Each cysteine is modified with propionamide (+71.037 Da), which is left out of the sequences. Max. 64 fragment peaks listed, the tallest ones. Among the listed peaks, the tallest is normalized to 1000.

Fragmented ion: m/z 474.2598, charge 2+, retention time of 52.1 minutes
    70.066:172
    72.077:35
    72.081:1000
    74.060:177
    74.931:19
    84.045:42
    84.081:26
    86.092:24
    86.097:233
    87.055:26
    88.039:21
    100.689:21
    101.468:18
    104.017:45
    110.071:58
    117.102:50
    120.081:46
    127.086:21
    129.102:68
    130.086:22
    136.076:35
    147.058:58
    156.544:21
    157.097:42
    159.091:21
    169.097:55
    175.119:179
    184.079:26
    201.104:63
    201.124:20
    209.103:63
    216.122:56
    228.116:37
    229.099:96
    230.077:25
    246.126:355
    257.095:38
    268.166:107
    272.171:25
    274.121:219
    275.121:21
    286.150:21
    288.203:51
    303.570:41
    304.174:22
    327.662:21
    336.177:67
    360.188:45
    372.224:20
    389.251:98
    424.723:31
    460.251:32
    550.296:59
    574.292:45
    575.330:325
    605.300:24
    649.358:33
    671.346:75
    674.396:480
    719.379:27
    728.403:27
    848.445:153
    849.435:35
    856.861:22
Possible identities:
#1 VCVWTIR | 99%
PTMs: only the fixed ones | Formula: C43H70N12O10S | Intensity explained: 61% | Backbone bonds with an ion: 6 of 6 | Source protein: Cubilin (CUBN, F1MKV7) | Location: 837-843 | Species: Bos taurus | Residues whose order the peaks leave open: none
Fragment annotation:
ion	m/z
imm V	72.081
imm T	74.060
imm L/I	86.097
imm W	159.091
y1	175.119
a2	246.126
b2	274.121
y2	288.203
y3-NH3	372.224
y3	389.251
y6++	424.723
y4	575.330
y5	674.396
y6	848.445

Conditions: The biological material was derived from Bos taurus. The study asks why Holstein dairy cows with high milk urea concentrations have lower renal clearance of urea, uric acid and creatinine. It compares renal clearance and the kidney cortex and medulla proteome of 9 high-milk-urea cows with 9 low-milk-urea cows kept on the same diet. The sample: strain: German Holstein; material: kidney cortex and medulla; medium: total mixed ration, 15% crude protein. Peptides were generated by digestion with trypsin. The peptides were measured on Q Exactive HF.